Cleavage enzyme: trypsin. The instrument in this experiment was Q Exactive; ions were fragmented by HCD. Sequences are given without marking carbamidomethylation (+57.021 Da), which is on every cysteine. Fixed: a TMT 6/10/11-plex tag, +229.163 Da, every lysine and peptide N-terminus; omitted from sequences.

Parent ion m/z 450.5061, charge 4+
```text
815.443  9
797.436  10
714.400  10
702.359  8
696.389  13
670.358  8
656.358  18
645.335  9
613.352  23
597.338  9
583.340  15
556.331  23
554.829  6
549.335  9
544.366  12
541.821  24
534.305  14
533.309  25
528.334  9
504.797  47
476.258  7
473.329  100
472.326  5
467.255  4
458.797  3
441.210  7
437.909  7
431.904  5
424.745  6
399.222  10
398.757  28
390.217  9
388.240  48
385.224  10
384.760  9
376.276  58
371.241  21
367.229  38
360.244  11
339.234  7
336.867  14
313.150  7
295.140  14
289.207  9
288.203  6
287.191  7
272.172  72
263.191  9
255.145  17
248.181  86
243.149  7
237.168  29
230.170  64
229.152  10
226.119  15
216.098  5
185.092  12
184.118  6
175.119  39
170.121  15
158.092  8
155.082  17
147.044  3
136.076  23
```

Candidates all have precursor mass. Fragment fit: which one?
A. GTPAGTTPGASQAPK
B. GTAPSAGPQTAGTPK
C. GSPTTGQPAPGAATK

A - GTPAGTTPGASQAPK. Matched b and y ions: 10 for A, 7 for B and 2 for C.

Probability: 99%
Annotation:
y2: 473.329
intact tag: 230.170
y1: 376.276
b2: 388.240
y2^2: 237.168
b4: 556.331
b5: 613.352
internal PAG: 226.119
y9-H2O^2: 534.305
b6-H2O: 696.389
y3: 544.366
a2: 360.244
b6: 714.400
b7-H2O: 797.436
a4: 528.334
b7: 815.443
internal PGAS: 313.150
internal PGASQ: 441.210
b1: 287.191
internal GAS: 216.098